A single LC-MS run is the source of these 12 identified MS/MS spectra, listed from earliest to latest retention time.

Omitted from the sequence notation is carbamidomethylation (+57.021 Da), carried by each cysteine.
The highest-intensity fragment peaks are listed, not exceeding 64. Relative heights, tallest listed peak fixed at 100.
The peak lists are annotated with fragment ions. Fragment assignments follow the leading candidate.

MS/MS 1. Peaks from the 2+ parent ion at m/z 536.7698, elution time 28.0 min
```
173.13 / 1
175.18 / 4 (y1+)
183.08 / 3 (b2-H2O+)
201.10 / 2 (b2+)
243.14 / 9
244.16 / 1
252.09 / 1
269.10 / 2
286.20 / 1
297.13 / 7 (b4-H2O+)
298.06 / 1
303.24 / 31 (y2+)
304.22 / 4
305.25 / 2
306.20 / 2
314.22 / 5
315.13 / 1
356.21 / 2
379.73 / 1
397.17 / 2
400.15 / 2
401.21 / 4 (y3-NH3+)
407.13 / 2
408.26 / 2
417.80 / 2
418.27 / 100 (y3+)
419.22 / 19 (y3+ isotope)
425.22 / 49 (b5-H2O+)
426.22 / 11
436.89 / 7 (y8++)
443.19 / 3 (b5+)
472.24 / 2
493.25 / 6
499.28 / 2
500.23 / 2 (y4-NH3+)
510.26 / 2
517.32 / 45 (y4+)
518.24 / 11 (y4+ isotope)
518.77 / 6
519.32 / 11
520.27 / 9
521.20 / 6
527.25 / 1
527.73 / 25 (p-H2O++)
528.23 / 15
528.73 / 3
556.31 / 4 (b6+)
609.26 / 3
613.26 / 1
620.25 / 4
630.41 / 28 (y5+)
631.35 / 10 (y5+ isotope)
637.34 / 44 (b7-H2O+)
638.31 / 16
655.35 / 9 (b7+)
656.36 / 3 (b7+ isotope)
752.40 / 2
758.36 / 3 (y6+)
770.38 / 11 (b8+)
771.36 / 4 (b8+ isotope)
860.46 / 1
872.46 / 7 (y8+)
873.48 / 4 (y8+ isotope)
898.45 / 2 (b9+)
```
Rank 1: EAGGQLVDQR
Chance of being right: 0.99
Mass error: -5.4 ppm | Bond coverage: 7 of 9 | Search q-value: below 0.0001 | Source protein: DUF6815 domain-containing protein (AB1Y20_002247, A0AB34J8L2) | Species: Prymnesium parvum

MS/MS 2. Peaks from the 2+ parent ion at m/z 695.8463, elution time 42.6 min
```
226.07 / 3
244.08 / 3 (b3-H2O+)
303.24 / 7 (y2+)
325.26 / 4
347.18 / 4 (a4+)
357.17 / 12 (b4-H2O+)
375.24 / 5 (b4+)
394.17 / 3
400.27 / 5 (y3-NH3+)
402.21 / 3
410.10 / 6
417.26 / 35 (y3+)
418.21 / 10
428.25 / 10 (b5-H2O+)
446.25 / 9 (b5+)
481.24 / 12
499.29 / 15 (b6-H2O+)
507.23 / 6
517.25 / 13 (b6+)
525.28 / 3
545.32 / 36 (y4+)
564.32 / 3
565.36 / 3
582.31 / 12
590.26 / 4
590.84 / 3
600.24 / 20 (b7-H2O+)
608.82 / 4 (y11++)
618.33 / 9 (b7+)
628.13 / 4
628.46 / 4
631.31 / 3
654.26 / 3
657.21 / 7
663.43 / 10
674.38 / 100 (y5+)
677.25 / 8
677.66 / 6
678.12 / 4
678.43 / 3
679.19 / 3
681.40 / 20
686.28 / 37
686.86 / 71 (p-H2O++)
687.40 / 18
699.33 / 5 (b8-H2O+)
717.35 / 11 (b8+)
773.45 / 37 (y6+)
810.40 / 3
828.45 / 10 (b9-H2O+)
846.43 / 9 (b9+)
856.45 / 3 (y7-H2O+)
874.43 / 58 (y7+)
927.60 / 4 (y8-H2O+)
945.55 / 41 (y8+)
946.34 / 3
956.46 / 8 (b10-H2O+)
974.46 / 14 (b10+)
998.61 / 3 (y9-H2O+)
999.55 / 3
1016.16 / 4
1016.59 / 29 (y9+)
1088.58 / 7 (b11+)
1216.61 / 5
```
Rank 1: SSSIAATVEQNQR
Chance of being right: 0.99
Mass error: -4.9 ppm | Bond coverage: 9 of 12 | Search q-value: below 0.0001 | Source protein: Small ribosomal subunit protein uS17 (AB1Y20_013317, A0AB34IKV7) | Species: Prymnesium parvum

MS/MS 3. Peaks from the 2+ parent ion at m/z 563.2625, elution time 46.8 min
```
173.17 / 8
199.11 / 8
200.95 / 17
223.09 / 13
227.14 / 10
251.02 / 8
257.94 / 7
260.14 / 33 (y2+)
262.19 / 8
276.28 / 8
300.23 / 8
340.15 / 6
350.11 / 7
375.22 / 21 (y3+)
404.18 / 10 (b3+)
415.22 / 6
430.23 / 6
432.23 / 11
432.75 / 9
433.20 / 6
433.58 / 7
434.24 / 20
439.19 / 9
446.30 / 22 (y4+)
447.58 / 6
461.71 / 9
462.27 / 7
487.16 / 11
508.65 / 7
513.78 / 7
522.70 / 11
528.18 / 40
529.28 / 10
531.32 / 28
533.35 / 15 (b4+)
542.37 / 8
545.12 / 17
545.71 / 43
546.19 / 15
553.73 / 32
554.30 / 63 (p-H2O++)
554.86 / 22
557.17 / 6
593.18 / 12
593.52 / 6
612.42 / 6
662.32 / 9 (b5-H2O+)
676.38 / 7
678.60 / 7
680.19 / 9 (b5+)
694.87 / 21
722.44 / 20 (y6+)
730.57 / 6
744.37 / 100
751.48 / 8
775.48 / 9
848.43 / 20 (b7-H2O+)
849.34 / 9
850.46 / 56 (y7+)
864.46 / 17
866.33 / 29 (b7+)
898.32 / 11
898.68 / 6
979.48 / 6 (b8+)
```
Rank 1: M(ox)QQEFADLK
Chance of being right: 0.99
Mass error: -6.0 ppm | Bond coverage: 7 of 8 | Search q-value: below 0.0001 | Source protein: Phosphomannomutase (AB1Y20_019618, A0AB34JSZ5) | Species: Prymnesium parvum

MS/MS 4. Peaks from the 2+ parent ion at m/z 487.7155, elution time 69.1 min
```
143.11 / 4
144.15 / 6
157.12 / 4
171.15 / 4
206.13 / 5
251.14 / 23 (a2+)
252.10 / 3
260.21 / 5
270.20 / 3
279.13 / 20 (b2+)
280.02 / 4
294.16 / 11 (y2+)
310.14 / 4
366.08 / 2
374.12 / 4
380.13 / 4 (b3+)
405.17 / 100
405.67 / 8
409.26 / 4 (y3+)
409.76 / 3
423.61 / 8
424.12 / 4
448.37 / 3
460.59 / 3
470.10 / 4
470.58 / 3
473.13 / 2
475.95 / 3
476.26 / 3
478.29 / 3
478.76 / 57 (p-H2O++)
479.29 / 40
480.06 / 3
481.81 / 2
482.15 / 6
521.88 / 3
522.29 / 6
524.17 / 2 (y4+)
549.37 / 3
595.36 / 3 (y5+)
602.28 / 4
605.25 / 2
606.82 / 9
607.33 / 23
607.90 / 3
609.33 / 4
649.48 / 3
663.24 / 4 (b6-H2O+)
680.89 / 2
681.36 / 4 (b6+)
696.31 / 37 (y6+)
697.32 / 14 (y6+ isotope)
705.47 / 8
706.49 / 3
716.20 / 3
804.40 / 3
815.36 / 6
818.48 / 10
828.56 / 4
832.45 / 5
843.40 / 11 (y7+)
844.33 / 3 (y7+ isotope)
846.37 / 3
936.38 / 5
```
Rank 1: MFTADDFK
Chance of being right: 0.99
Mass error: -5.2 ppm | Bond coverage: 6 of 7 | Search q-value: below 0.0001 | Source protein: ARMET C-terminal domain-containing protein (AB1Y20_011769, A0AB34IID2) | Species: Prymnesium parvum

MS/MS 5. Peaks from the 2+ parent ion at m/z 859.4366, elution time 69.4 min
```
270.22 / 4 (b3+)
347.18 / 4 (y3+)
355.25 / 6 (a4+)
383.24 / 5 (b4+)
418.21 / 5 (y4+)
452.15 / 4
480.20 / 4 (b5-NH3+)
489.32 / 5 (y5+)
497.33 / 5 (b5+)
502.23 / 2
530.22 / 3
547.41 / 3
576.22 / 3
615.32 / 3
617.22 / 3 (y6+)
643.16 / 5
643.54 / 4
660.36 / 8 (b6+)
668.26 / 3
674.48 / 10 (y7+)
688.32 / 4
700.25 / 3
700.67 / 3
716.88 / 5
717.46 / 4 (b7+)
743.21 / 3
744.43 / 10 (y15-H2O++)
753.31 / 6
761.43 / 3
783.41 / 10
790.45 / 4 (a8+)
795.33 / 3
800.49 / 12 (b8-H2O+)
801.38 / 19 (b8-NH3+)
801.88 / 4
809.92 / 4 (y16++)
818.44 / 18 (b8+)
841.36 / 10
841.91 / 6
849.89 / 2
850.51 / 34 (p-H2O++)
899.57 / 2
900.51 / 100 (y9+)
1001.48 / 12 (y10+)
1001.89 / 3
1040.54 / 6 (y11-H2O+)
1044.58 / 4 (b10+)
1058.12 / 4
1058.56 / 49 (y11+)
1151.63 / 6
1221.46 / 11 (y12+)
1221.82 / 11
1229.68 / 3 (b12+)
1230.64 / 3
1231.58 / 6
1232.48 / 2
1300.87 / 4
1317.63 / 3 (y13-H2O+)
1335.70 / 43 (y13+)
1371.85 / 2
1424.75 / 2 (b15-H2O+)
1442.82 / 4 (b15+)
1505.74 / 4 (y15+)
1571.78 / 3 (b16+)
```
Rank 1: VLGINYGTPEGQAAAEK
Chance of being right: 0.99
Mass error: -5.6 ppm | Bond coverage: 15 of 16 | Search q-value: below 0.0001 | Source protein: Uncharacterized protein (AB1Y20_019981, A0AB34JTT7) | Species: Prymnesium parvum

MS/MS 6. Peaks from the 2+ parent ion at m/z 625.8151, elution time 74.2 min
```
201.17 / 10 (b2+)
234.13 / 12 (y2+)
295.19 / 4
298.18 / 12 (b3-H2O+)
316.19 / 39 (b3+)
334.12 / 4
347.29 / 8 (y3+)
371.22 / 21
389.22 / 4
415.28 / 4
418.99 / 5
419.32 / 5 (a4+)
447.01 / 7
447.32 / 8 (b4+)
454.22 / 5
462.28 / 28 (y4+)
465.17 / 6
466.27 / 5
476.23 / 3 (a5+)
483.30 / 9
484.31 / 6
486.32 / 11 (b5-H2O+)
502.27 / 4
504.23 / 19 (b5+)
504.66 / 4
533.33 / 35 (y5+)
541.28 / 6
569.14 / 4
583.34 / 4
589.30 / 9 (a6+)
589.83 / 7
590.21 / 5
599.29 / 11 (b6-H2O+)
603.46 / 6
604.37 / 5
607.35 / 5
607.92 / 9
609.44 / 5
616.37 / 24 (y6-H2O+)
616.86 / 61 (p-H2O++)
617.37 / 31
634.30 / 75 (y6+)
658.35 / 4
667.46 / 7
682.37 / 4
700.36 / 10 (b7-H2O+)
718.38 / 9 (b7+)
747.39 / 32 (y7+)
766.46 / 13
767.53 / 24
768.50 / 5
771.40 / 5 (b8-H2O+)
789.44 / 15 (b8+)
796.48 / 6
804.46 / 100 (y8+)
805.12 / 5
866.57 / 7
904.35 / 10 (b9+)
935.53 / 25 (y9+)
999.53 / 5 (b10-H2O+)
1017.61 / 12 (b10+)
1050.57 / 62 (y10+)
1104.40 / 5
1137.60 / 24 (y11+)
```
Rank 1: ISDMGLTADISK
Chance of being right: 0.99
Mass error: -5.4 ppm | Bond coverage: 10 of 11 | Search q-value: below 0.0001 | Source protein: Protein kinase domain-containing protein (AB1Y20_012103, A0AB34IQ98) | Species: Prymnesium parvum

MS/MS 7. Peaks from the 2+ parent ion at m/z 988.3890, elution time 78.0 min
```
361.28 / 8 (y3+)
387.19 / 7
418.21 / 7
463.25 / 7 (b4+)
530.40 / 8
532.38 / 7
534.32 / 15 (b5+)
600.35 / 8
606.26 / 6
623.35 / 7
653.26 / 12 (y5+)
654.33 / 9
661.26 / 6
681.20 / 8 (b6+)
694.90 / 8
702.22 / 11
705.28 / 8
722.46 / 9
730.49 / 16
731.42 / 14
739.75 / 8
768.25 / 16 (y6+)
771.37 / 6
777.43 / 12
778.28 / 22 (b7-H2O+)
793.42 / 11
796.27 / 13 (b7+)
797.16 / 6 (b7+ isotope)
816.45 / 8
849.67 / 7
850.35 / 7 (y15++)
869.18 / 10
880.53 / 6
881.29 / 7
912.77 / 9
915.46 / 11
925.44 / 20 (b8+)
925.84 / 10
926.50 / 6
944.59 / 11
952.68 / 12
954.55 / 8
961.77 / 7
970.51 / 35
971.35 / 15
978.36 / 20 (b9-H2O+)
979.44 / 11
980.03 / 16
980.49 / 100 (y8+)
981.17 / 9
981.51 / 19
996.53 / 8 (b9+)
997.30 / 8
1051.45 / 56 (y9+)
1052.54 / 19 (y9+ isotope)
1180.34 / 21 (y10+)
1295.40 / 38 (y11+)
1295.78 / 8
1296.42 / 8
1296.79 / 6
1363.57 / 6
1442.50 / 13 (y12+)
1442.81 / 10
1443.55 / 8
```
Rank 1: FEEGAFDEAPDDEYDAR
Chance of being right: 0.99
Mass error: -6.1 ppm | Bond coverage: 10 of 16 | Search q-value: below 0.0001 | Source protein: WW domain-containing protein (AB1Y20_008113, A0AB34IVN4) | Species: Prymnesium parvum

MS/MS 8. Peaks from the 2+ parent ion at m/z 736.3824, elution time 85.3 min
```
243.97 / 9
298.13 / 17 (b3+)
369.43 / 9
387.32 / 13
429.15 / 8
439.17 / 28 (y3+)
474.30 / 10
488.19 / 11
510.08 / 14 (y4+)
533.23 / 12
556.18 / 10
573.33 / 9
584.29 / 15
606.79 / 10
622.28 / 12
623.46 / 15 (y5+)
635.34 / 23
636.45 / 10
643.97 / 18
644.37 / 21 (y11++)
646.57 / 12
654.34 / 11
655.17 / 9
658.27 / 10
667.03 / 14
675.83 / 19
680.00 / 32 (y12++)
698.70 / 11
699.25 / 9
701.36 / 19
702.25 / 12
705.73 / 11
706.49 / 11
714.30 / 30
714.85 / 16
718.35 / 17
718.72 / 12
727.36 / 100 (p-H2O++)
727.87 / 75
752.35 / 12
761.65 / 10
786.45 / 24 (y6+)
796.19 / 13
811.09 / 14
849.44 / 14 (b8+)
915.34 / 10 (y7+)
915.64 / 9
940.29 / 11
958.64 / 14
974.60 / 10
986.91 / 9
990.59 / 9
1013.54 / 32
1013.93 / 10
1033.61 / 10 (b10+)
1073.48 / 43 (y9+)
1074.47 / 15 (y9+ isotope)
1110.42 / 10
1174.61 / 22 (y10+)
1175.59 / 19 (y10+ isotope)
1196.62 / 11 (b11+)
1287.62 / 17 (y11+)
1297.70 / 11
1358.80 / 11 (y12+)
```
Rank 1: IALTSAEYLAYEK
Chance of being right: 0.99
Mass error: -7.0 ppm | Bond coverage: 10 of 12 | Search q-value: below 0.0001 | Source protein: Vacuolar proton pump subunit B (AB1Y20_020079, A0AB34JWJ6) | Species: Prymnesium parvum

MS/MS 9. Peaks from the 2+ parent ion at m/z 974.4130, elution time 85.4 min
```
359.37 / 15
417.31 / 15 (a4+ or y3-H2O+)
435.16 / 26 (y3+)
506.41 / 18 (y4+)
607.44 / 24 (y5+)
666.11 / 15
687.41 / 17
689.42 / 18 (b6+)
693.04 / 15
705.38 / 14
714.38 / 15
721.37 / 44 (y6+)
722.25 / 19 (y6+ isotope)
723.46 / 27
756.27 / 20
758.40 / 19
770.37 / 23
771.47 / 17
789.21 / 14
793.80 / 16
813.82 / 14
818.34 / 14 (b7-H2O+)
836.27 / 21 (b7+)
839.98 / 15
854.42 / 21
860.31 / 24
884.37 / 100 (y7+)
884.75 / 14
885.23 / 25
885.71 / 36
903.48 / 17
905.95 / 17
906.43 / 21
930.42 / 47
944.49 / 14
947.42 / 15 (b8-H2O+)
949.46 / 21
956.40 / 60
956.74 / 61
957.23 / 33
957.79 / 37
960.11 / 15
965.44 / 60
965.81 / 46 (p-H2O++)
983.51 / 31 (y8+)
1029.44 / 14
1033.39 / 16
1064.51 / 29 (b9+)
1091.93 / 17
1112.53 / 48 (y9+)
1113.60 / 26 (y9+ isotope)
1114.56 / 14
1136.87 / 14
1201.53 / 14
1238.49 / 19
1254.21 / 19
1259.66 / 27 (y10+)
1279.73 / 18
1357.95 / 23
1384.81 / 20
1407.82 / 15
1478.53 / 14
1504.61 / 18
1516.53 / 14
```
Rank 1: IESDEDFEVYNTAMER
Chance of being right: 0.99
Mass error: -4.6 ppm | Bond coverage: 8 of 15 | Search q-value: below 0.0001 | Source protein: Uncharacterized protein (AB1Y20_009984, A0AB34K6Y4) | Species: Prymnesium parvum

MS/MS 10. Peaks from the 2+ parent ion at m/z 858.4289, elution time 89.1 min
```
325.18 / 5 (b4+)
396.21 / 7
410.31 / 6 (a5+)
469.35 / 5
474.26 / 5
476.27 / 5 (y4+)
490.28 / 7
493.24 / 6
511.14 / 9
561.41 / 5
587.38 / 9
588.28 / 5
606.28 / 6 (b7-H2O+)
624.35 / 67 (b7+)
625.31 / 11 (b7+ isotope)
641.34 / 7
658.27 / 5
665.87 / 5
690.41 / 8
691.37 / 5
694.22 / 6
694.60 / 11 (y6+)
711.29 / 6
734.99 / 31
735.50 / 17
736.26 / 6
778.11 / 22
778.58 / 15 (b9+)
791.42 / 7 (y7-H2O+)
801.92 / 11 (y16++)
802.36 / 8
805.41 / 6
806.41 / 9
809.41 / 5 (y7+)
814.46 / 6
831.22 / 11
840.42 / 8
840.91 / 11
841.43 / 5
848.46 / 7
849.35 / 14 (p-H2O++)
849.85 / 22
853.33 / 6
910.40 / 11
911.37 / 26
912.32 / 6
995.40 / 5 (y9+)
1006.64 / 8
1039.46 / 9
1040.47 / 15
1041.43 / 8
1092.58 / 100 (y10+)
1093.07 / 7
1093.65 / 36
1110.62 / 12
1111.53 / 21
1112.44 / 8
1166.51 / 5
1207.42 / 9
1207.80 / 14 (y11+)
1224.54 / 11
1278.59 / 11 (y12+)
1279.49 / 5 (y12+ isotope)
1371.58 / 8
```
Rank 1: LPGGLADPGEDFATTVR
Chance of being right: 0.99
Mass error: -5.5 ppm | Bond coverage: 10 of 16 | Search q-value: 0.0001 | Source protein: Nudix hydrolase domain-containing protein (AB1Y20_001503, A0AB34KBG5) | Species: Prymnesium parvum

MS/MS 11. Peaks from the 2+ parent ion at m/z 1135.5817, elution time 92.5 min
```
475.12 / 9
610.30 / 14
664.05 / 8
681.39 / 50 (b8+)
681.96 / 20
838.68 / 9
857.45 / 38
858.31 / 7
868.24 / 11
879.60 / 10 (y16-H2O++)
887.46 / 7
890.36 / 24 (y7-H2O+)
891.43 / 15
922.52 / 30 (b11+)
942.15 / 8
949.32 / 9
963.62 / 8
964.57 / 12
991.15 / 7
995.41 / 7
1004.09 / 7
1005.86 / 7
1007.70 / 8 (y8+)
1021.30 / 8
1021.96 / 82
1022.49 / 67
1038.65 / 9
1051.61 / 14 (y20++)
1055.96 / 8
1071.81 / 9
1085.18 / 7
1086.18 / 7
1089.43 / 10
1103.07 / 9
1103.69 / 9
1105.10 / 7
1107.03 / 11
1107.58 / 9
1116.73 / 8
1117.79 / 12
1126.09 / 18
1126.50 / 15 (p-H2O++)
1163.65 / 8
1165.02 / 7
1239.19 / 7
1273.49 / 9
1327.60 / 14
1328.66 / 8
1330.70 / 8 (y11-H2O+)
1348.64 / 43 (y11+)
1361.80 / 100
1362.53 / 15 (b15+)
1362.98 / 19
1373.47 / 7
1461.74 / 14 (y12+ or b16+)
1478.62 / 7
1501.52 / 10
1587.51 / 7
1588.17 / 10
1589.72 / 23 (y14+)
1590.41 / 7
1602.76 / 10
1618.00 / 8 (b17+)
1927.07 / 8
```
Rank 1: APGIVGGEGAIPDEVVRDYDLK
Chance of being right: 0.90
Mass error: -4.5 ppm | Bond coverage: 6 of 21 | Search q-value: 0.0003 | Source protein: Protein kinase domain-containing protein (AB1Y20_011543, A0AB34IJG1) | Species: Prymnesium parvum

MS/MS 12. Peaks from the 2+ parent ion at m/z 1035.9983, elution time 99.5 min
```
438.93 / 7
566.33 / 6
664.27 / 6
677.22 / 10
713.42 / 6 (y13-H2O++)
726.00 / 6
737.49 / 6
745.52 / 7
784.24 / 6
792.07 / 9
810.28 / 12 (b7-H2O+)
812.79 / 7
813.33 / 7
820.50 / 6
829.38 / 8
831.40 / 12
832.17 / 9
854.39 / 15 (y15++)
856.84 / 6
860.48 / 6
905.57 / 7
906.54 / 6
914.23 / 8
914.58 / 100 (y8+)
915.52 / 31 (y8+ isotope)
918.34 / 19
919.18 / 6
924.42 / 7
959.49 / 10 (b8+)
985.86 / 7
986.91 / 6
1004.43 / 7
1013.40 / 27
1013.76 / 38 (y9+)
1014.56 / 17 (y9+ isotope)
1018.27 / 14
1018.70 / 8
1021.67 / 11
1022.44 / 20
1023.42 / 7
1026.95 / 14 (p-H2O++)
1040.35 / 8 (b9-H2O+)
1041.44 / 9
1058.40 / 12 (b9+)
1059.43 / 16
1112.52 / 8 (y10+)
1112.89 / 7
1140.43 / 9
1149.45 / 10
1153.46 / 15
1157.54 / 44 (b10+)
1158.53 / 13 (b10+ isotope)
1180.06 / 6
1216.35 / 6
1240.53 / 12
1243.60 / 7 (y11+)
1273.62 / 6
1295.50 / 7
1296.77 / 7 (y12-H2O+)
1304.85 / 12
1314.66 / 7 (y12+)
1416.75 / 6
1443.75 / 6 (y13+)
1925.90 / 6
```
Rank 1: DFTYTEAMVVPTQQLAEK
Chance of being right: 0.90
Mass error: -7.7 ppm | Bond coverage: 7 of 17 | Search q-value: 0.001 | Source protein: Saccharopine dehydrogenase NADP binding domain-containing protein (AB1Y20_007871, A0AB34IUZ6) | Species: Prymnesium parvum

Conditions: Derived from Prymnesium parvum. Conditions of this sample: strain: 12B1; material: lyophilized cell pellet; extract: tryptic peptides (urea/SDS lysate). Enzymatic digestion was performed using trypsin. Data were collected with CID fragmentation on Orbitrap Fusion. MS2 resolution: low (0.5 m/z tolerance).